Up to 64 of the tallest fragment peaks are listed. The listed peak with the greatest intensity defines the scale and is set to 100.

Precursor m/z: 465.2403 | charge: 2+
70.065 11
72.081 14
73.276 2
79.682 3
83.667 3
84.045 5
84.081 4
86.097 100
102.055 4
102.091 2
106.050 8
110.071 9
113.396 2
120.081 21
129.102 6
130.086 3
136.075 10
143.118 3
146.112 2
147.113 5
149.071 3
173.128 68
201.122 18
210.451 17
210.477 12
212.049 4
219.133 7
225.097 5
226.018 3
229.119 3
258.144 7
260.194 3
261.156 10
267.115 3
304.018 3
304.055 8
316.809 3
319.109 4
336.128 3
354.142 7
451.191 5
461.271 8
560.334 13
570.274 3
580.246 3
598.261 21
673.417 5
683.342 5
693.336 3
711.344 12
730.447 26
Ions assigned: 70.065 imm(P); 84.045 imm(E-H2O); 86.097 imm(L/I); 102.055 imm(E); 106.050 y1; 110.071 imm(H); 120.081 imm(F); 201.122 y2-H2O; 219.133 y2; 225.097 b2; 336.128 b3-H2O; 354.142 b3; 451.191 b4; 461.271 y4-H2O; 580.246 b5-H2O; 598.261 b5; 693.336 b6-H2O; 711.344 b6
Interpretation: HSEPFLLS, confident
PTMs: none; Formula: C43H64N10O13; Mass error: +0.7 ppm; Share of listed intensity explained: 49%; Bonds covered: 6 of 7; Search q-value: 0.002; Source protein: peptidylprolyl isomerase (TGME49_205700, S8F5I7); Position in protein: 275-282; Observed mass: 928.466 Da; Peptide ends: one end was not made by the enzyme

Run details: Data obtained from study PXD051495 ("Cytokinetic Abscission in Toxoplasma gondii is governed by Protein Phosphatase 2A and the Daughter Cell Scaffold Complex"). Organism of origin: Toxoplasma gondii. Enzyme: trypsin. Recorded on Q Exactive HF.